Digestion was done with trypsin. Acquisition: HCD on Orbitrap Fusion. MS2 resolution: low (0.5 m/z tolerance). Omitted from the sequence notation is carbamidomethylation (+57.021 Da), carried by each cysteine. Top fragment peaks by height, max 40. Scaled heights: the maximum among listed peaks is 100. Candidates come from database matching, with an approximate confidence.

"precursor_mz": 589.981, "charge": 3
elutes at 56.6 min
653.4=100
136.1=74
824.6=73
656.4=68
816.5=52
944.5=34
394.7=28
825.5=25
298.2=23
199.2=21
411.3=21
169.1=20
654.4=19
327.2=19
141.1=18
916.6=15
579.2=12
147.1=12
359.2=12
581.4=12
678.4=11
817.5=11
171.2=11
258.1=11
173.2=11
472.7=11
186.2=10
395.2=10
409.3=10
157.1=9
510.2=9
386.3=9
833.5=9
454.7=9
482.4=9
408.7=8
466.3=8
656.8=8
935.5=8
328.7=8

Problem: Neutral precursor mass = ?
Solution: That works out to 1766.921 Da: (m/z − 1.00728) × 3.

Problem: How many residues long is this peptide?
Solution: The peptide has 16 residues.

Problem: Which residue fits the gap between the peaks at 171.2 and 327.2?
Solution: The interval measures 156.0 and matches arginine (R), residue mass 156.1.

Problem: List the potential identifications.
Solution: VARPNDYQPAPAELVK
Estimated confidence: 0.99

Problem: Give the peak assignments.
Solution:
y1: 147.1
y3: 359.2
y6: 656.4
y6 2+: 328.7
y8: 824.6
b2: 171.2
b3: 327.2
b6: 653.4
b7: 816.5
b7 2+: 408.7
b8: 944.5
b8 2+: 472.7
y9-NH3: 935.5
imm. Y: 136.1
b6 13C: 654.4
b7 13C: 817.5
y8 13C: 825.5

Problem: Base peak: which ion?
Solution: Peak at m/z 653.4, assigned b6: the first 6 residues (VARPND), charge 1+.